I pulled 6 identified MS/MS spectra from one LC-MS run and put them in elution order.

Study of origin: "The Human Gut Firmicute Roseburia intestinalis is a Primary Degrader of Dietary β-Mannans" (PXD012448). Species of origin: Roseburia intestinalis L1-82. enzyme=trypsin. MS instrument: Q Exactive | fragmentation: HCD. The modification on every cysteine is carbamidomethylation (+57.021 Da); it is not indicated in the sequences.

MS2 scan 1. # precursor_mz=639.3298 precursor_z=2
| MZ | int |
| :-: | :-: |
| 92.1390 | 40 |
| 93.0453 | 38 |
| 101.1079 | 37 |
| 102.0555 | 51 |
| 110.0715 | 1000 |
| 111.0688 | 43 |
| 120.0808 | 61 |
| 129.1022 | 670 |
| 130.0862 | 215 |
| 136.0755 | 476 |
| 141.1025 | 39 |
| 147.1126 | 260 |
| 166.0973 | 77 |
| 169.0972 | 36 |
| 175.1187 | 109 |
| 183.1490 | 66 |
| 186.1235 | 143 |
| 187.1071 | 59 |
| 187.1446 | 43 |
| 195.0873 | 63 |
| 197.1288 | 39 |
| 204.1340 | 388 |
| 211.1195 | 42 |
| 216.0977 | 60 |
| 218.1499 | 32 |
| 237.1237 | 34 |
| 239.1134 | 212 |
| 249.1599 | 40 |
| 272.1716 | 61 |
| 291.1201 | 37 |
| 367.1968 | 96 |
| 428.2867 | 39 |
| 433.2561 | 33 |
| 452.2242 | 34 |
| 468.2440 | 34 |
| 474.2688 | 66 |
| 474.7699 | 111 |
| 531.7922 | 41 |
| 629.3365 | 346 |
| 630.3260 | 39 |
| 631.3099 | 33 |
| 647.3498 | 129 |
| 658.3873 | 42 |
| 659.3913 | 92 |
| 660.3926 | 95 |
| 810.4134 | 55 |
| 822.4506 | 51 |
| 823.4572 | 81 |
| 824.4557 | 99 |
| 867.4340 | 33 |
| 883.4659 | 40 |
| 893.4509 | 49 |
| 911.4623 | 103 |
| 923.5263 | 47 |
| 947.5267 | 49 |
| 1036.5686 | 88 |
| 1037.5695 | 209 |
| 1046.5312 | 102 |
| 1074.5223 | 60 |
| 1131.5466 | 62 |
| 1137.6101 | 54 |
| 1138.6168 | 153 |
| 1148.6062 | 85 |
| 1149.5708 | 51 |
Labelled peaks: y1 +K = 147.1126 | y2 +G = 204.1340 | y3 +Y = 367.1968 | y4 +T = 468.2440 | y5 +Y = 631.3099 | b3 +IYR = 433.2561 | b5 +VD = 647.3498 | b6 +Y = 810.4134 | b7 +T = 911.4623 | b8 +Y = 1074.5223 | b9 +G = 1131.5466 | y1-H2O = 129.1022 | y1-NH3 = 130.0862 | y2-H2O = 186.1235 | y2-NH3 = 187.1071 | b5-H2O = 629.3365 | b7-H2O = 893.4509 | a2 = 249.1599 | a7 = 883.4659 | a8 = 1046.5312 | precursor-H2O²⁺ = 630.3260 | imm(K) = 101.1079 | imm(Y) = 136.0755
Leading candidate: IYRVDYTYGK
ID confidence: high, 99%

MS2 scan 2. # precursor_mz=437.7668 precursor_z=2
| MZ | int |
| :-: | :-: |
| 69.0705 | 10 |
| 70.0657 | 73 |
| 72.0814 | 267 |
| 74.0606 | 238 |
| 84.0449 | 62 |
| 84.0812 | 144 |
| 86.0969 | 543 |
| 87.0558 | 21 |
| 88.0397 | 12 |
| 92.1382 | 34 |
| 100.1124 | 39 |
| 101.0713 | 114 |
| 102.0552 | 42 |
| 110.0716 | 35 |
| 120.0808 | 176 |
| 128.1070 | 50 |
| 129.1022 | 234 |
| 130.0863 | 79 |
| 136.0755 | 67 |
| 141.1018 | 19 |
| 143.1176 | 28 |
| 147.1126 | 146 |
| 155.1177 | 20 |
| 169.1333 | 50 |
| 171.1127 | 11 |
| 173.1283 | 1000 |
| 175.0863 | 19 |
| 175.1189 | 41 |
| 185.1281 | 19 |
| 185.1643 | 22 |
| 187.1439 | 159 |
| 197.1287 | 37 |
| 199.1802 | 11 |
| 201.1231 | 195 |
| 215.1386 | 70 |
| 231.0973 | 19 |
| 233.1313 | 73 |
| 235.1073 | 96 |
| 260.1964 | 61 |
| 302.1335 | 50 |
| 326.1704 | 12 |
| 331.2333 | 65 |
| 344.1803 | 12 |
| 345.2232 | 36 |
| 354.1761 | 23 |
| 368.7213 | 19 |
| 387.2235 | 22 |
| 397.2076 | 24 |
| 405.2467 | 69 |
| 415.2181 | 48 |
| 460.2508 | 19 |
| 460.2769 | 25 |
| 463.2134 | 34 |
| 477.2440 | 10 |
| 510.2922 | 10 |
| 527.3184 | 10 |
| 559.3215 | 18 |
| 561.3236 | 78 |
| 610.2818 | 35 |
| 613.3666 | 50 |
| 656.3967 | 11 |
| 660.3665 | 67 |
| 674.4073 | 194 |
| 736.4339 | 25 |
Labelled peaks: y1 +K = 147.1126 | y2 +L = 260.1964 | y3 +A = 331.2333 | y4 +E = 460.2769 | y5 +T = 561.3236 | y6 +L = 674.4073 | b2 +TV = 201.1231 | y1-H2O = 129.1022 | y1-NH3 = 130.0863 | y6-H2O = 656.3967 | a1 = 74.0606 | a2 = 173.1283 | int. AL = 185.1281 | int. TE = 231.0973 | int. TEA = 302.1335 | int. LTE-H2O = 326.1704 | int. LTE = 344.1803 | int. LTEA = 415.2181 | imm(V) = 72.0814 | imm(E-H2O) = 84.0449 | imm(K-NH3) = 84.0812 | imm(L/I) = 86.0969 | imm(E) = 102.0552
Leading candidate: TVLTEALK
ID confidence: high, 99%
Apparently also in the isolation window: TLTVDIGR, 2+, precursor 437.75. Ions: y1 = 175.1189 | b2 = 215.1386 | y3 = 345.2232 | y4 = 460.2508 | y5 = 559.3215 | y6 = 660.3665

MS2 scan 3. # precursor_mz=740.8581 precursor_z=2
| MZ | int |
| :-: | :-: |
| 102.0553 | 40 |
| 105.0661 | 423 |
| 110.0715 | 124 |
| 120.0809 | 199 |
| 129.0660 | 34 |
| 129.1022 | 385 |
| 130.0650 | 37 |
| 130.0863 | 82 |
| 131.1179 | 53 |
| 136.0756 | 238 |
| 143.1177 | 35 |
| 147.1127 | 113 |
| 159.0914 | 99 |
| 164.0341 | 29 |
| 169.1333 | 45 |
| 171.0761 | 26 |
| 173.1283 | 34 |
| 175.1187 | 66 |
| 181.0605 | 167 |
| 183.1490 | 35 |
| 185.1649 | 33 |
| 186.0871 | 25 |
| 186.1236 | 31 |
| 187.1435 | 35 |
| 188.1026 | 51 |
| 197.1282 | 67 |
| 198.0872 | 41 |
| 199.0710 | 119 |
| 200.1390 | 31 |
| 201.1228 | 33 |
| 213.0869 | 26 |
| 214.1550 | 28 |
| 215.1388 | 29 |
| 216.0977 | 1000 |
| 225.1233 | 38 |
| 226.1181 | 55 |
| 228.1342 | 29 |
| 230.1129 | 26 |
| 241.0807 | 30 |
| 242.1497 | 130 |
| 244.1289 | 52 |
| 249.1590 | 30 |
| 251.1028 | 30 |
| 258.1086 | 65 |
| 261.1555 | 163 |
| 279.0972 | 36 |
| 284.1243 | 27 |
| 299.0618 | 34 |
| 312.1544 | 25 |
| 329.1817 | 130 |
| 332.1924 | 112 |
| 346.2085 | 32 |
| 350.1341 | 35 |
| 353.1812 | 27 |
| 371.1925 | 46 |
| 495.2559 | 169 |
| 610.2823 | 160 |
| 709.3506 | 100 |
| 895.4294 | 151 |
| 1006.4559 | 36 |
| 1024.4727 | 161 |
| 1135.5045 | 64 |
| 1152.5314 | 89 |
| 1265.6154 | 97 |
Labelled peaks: y1 +K = 147.1127 | y2 +N = 261.1555 | y3 +A = 332.1924 | y4 +Y = 495.2559 | y5 +D = 610.2823 | y6 +V = 709.3506 | y7 +W = 895.4294 | y8 +E = 1024.4727 | y9 +Q = 1152.5314 | y10 +L = 1265.6154 | b2 +SQ = 216.0977 | b3 +L = 329.1817 | y1-H2O = 129.1022 | y1-NH3 = 130.0863 | y2-NH3 = 244.1289 | y8-H2O = 1006.4559 | y9-NH3 = 1135.5045 | b2-H2O = 198.0872 | b2-NH3 = 199.0710 | b3-NH3 = 312.1544 | a2 = 188.1026 | int. AN = 186.0871 | int. QL-CO = 214.1550 | int. QE-CO = 230.1129 | int. QL = 242.1497 | int. DY-CO = 251.1028 | int. QE = 258.1086 | int. DY = 279.0972 | int. DYA = 350.1341 | int. LQE-H2O = 353.1812 | int. LQE = 371.1925 | imm(E) = 102.0553 | imm(Y) = 136.0756 | imm(W) = 159.0914
Leading candidate: SQLQEWVDYANK
ID confidence: high, 99%

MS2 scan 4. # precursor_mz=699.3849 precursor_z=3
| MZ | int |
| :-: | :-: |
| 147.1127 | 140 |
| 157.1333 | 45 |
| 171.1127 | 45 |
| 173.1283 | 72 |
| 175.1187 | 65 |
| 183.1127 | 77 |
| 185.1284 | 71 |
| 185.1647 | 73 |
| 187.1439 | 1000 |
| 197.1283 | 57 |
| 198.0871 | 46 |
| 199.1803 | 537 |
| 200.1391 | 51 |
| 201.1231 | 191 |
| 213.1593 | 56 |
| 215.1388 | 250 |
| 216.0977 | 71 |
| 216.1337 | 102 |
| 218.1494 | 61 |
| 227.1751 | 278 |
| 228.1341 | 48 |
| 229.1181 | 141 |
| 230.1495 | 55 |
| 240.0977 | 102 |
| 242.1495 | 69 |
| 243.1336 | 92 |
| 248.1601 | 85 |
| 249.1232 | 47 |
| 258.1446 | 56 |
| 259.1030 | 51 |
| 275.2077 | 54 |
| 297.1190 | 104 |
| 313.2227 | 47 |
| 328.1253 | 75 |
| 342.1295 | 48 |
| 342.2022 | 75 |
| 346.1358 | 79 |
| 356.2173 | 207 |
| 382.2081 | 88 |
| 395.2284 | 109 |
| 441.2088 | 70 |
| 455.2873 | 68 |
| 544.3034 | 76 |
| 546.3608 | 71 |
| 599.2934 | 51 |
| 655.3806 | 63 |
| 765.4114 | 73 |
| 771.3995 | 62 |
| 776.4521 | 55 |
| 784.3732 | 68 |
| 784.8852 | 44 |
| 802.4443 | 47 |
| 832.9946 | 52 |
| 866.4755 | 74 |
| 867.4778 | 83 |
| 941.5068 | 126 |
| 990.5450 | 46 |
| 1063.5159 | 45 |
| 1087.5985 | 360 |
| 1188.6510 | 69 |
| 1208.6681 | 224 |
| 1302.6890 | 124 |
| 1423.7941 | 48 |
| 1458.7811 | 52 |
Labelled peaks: y1 +K = 147.1127 | y2 +T = 248.1601 | y3 +F = 395.2284 | y5 +FI = 655.3806 | y11 = 1208.6681 | y13 +SK = 1423.7941 | y18²⁺ = 941.5068 | b2 +TI = 215.1388 | y2-H2O = 230.1495 | b2-H2O = 197.1283 | a2 = 187.1439 | int. ISG = 258.1446 | int. SGN = 259.1030 | int. SGNS = 346.1358 | int. PANTG = 441.2088
Leading candidate: TISGNSISKPANTGIFIFTK
ID confidence: fairly high, 90%
Apparently also in the isolation window: LIEVIAGVNTPDETVSAIKK, 3+, precursor 699.73. Ions: b2 = 227.1751 | y2 = 275.2077 | b3 = 356.2173 | b4 = 455.2873 | y5 = 546.3608 | y9 = 990.5450 | y10 = 1087.5985 | y11 = 1188.6510 | y12 = 1302.6890 | y14 = 1458.7811

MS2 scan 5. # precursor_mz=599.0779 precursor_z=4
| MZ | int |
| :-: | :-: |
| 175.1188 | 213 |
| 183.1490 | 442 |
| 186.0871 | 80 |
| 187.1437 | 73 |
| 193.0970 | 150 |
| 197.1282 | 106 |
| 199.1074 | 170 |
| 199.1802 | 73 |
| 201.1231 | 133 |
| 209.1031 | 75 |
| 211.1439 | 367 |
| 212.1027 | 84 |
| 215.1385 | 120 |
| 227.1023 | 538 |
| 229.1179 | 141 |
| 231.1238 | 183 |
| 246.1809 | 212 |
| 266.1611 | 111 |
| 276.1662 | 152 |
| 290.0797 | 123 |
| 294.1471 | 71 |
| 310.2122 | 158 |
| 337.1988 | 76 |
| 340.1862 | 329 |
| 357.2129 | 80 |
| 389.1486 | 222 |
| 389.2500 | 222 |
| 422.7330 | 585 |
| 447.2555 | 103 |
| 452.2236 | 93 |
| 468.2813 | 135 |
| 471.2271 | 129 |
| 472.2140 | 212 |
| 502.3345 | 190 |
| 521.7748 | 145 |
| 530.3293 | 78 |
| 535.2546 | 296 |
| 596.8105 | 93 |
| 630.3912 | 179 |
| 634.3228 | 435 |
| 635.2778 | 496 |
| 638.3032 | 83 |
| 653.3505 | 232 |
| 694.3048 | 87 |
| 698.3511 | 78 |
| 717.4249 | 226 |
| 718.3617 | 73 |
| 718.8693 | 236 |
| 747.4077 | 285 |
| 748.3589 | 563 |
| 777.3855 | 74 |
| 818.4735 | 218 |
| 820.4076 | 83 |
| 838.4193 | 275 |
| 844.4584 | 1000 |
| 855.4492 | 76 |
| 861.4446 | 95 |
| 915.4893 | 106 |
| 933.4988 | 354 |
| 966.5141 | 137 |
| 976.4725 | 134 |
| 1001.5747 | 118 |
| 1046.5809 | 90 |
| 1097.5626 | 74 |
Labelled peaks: y2 +VK = 246.1809 | y4 +CE = 535.2546 | y5 +V = 634.3228 | y6 +L = 747.4077 | y7 +P = 844.4584 | y7²⁺ = 422.7330 | b2 +KH = 266.1611 | b3 +A = 337.1988 | b4 +D = 452.2236 | b5 +W = 638.3032 | b7 +TV = 838.4193 | b8 +K = 966.5141 | b10²⁺ +PE = 596.8105 | b11²⁺ +I = 653.3505 | b12²⁺ +M = 718.8693 | y3-H2O = 357.2129 | b7-H2O = 820.4076 | int. PLV = 310.2122 | int. PEI = 340.1862 | int. VCE = 389.1486 | int. KPEI = 468.2813 | int. PEIM = 471.2271 | int. PLVCEV = 698.3511
Leading candidate: KHADWTVKPEIMIPLVCEVK
ID confidence: high, 99%
Apparently also in the isolation window: ERADYIIDTSQLLTR, 3+, precursor 598.65. Ions: y1 = 175.1188 | y2 = 276.1662 | y3 = 389.2500 | b4 = 472.2140 | y4 = 502.3345 | y5 = 630.3912 | b5 = 635.2778 | y6 = 717.4249 | b6 = 748.3589 | y7 = 818.4735 | b7 = 861.4446 | y8 = 933.4988 | b8 = 976.4725 | y9 = 1046.5809

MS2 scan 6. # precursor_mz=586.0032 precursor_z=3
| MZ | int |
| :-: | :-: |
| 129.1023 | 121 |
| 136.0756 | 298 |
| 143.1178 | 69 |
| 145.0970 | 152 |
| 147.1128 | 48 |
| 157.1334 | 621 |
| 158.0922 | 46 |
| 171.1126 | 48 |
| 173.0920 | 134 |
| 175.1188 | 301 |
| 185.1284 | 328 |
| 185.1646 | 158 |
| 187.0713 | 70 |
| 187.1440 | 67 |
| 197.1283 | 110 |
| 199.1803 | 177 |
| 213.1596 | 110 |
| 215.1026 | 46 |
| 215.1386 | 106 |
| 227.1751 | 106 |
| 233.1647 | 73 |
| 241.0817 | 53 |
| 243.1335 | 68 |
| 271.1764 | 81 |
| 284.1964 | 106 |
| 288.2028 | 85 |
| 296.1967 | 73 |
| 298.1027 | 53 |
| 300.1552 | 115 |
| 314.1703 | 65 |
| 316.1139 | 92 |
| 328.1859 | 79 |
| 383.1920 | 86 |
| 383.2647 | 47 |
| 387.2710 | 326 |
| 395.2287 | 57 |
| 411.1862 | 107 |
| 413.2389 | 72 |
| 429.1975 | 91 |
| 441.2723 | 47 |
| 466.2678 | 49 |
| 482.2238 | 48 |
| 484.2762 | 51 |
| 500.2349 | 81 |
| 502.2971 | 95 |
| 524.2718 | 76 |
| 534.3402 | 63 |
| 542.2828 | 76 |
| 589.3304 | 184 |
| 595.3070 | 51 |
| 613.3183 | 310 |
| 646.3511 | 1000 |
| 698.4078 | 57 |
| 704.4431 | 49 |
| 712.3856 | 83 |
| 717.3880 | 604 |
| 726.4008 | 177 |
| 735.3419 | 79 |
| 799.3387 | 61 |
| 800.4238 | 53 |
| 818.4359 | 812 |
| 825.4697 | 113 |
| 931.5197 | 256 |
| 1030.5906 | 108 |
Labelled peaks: y1 +R = 175.1188 | y2 +L = 288.2028 | y3 +V = 387.2710 | y4 +D = 502.2971 | y5 +S = 589.3304 | y6 +G = 646.3511 | y7 +A = 717.3880 | y8 +T = 818.4359 | y9 +I = 931.5197 | y9²⁺ = 466.2678 | y10 +V = 1030.5906 | b2 +AL = 185.1284 | b3 +E = 314.1703 | b5 +EG = 500.2349 | b6 +L = 613.3183 | b7 +I = 726.4008 | b8 +V = 825.4697 | y1-NH3 = 158.0922 | y2-NH3 = 271.1764 | y8-H2O = 800.4238 | b5-H2O = 482.2238 | b6-H2O = 595.3070 | a2 = 157.1334 | a7 = 698.4078 | int. GL-CO = 143.1178 | int. TA-CO = 145.0970 | int. GL = 171.1126 | int. TA = 173.0920 | int. IV-CO = 185.1646 | int. EG = 187.0713 | int. IT-CO = 187.1440 | int. IT-H2O = 197.1283 | int. LI-CO = 199.1803 | int. IV = 213.1596 | int. DV = 215.1026 | int. IT = 215.1386 | int. LI = 227.1751 | int. LE = 243.1335 | int. GLI = 284.1964 | int. EEG-H2O = 298.1027 | int. EGL = 300.1552 | int. EEG = 316.1139 | int. DVL = 328.1859 | int. GLIV = 383.2647 | int. EGLI = 413.2389 | int. LEEG = 429.1975
Leading candidate: ALEEGLIVITAGSDVLR
ID confidence: high, 99%